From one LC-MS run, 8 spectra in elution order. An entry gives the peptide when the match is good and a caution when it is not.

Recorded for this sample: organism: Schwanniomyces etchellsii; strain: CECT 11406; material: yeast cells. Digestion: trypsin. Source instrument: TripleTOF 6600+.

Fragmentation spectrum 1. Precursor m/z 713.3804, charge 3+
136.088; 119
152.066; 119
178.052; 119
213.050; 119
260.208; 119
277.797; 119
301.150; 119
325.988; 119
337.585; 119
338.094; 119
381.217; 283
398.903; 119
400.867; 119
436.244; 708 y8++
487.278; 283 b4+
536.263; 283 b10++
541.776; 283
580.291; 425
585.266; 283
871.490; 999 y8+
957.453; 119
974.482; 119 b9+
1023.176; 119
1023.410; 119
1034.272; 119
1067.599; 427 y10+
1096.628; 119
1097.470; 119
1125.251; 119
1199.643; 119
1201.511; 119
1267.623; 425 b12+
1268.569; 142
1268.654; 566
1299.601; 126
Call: VLHHPSTDSPPVPSSLDKPK
Confidence in the match: low
Competing matches: n/a

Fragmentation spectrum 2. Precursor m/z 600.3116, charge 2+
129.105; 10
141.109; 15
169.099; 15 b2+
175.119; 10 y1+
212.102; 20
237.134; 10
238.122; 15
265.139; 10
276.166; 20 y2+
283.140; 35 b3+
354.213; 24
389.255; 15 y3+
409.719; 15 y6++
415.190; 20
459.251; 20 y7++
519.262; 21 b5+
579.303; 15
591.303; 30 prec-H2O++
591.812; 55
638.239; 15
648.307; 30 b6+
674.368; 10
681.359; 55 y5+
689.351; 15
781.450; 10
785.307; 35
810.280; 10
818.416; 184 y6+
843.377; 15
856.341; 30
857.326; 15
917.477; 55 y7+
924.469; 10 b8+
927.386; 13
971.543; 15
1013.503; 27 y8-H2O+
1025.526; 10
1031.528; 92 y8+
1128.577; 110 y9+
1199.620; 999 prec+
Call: APNVHEYLTR
Confidence in the match: very high
Competing matches: n/a
Calculated monoisotopic mass: 1198.6095 Da
Precursor mass error: -0.7 ppm

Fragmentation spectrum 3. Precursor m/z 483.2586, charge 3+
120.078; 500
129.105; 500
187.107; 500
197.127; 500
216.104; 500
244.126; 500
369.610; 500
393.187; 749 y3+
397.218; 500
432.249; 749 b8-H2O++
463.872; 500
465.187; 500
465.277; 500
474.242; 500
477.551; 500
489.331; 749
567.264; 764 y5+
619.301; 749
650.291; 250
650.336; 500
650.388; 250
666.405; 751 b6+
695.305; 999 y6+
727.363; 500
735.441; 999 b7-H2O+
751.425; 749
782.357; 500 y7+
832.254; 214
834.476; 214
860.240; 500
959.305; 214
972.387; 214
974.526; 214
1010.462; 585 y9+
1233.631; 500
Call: IKPVDLSQSSMSR
Confidence in the match: high
Competing matches: n/a
Calculated monoisotopic mass: 1446.7501 Da
Precursor mass error: +2.7 ppm

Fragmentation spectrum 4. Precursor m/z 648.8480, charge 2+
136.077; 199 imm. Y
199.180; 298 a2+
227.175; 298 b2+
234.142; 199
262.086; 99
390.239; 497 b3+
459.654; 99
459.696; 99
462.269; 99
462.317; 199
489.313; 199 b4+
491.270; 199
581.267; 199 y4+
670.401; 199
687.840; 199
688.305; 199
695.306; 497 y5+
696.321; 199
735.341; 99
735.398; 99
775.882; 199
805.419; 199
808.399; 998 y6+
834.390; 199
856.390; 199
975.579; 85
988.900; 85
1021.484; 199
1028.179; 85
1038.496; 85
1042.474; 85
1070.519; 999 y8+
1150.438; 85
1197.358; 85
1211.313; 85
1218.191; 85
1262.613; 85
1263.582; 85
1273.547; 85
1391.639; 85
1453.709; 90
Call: LLYVINNEYR
Confidence in the match: very high
Competing matches: n/a
Calculated monoisotopic mass: 1295.6874 Da
Precursor mass error: -4.6 ppm

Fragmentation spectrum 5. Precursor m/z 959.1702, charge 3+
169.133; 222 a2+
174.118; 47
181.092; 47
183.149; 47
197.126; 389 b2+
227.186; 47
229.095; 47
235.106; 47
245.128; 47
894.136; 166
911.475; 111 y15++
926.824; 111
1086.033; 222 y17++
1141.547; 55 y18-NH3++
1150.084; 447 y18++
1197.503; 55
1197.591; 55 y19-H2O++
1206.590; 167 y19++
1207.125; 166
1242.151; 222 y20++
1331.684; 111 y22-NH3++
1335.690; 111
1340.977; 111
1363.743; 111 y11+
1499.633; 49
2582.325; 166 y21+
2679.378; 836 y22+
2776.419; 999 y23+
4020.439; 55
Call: VPPVAIQYWTELDENSTFRDLILR
Confidence in the match: high
Competing matches: n/a
Calculated monoisotopic mass: 2874.4916 Da
Precursor mass error: -1.0 ppm

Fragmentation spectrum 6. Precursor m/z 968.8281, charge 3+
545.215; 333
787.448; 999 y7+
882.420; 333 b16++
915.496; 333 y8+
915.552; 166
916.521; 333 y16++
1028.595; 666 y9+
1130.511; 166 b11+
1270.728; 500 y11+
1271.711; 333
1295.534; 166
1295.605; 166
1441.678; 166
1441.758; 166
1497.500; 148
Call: ADKQEDATDVGLEYVELIQPLMTVAR
Confidence in the match: low
Competing matches: n/a

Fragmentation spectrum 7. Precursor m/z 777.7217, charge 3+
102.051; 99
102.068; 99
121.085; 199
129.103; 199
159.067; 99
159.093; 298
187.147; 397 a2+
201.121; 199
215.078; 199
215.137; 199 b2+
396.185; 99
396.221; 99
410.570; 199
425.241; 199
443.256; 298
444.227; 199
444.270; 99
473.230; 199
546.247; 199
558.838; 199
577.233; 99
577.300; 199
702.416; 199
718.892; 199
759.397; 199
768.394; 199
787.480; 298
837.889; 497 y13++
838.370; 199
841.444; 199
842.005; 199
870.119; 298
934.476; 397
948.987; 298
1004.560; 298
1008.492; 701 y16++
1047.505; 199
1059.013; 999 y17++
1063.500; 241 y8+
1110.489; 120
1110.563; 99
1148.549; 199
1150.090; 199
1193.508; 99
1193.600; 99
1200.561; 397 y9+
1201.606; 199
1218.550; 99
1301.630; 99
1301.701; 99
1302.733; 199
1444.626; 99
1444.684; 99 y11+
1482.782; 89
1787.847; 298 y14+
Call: TLTDLLETIMHEPC[Carbamidomethyl]FNQLR
Confidence in the match: high
Competing matches: n/a
Calculated monoisotopic mass: 2330.1399 Da
Precursor mass error: +1.4 ppm

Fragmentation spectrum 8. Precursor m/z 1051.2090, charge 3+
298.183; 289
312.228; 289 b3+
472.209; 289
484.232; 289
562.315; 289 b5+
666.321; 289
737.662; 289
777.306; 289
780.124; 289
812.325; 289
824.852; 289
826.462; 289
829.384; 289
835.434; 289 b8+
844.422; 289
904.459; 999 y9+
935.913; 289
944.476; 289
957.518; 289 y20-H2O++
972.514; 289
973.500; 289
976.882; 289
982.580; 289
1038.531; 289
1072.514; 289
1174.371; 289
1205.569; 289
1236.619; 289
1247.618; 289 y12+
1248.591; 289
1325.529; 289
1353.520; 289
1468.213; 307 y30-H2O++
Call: VVLYSDSAISGQAAGLAMGLVMLGSGDQTIAR
Confidence in the match: low
Competing matches: n/a